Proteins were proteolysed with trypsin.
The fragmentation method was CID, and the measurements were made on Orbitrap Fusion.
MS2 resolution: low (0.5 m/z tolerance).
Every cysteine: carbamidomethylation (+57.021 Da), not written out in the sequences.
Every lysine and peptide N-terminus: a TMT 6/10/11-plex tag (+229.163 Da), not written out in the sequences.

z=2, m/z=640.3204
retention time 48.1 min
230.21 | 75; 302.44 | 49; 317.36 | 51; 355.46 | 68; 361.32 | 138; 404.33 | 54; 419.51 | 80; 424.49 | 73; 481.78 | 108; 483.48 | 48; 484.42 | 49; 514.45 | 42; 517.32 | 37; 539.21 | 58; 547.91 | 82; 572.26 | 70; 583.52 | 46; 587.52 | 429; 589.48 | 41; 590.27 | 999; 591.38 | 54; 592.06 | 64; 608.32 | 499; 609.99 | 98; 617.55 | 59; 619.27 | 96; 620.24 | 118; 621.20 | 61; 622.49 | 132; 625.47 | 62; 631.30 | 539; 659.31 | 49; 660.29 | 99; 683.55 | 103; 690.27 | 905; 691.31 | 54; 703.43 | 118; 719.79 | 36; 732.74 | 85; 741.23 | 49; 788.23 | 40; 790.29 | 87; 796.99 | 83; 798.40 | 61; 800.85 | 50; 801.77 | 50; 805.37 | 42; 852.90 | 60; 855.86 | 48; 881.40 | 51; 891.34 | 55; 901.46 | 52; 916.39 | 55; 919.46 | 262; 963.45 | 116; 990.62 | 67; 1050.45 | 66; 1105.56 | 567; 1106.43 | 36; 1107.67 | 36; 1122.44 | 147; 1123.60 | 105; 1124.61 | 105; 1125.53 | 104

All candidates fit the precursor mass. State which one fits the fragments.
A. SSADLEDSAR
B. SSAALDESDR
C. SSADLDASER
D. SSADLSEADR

Option D.

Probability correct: 0.99
What each peak is: 361.32 is y3; 690.27 is y6; 805.37 is y7; 963.45 is y9; 404.33 is b2; 590.27 is b4; 703.43 is b5; 790.29 is b6; 919.46 is b7; 990.62 is b8; 1105.56 is b9; 572.26 is b4-H2O; 901.46 is b7-H2O; 631.30 is prec-H2O++; 591.38 is b4 iso1; 691.31 is y6 iso1; 1106.43 is b9 iso1